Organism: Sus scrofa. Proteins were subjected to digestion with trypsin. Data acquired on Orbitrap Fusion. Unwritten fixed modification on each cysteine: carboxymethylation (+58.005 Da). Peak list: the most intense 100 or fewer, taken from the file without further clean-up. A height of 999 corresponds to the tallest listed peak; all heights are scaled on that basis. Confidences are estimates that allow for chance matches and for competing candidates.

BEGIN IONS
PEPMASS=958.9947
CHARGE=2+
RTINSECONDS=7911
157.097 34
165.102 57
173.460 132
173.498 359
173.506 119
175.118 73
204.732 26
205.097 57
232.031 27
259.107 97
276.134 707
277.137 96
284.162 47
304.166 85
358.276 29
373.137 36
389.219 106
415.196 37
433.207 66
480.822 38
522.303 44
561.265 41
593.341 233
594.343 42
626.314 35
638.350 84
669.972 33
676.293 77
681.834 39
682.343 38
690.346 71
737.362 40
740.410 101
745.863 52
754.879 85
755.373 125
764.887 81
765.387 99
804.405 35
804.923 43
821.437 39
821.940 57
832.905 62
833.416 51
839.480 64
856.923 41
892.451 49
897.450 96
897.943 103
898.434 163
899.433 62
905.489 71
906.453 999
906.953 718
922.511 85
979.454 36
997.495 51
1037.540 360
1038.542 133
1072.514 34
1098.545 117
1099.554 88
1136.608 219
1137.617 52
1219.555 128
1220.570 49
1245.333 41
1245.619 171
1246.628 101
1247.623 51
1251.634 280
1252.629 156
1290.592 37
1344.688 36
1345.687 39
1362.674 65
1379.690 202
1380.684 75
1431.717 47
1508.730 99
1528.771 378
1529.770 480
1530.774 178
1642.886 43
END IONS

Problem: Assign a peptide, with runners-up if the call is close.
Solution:
  FQIPSVFTVCVSYLQK (99%)

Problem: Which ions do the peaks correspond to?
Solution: 259.107 -> b(2)-NH3, 276.134 -> b(2), 277.137 -> b(2) iso1, 284.162 -> int(PSV), 389.219 -> b(3), 638.350 -> y(5), 764.887 -> y(13) 2+, 765.387 -> y(13) 2+ iso1, 821.437 -> y(14) 2+, 821.940 -> y(14) 2+ iso1, 898.434 -> y(7), 899.433 -> y(7) iso1, 997.495 -> y(8), 1098.545 -> y(9), 1099.554 -> y(9) iso1, 1245.619 -> y(10), 1246.628 -> y(10) iso1, 1247.623 -> y(10) iso2, 1344.688 -> y(11), 1345.687 -> y(11) iso1, 1431.717 -> y(12), 1528.771 -> y(13), 1529.770 -> y(13) iso1, 1530.774 -> y(13) iso2

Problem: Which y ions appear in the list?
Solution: y5, y7, y8, y9, y10, y11, y12, y13 and y14.

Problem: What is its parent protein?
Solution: BBSome complex member BBS5 (KLHL41, A0A8D0JKT1), residues 455 to 470; number of other genes with the same peptide: 3.

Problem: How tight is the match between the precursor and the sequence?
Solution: We calculate m/z 958.9950, so the error is -0.3 ppm.

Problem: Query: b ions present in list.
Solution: b2 and b3.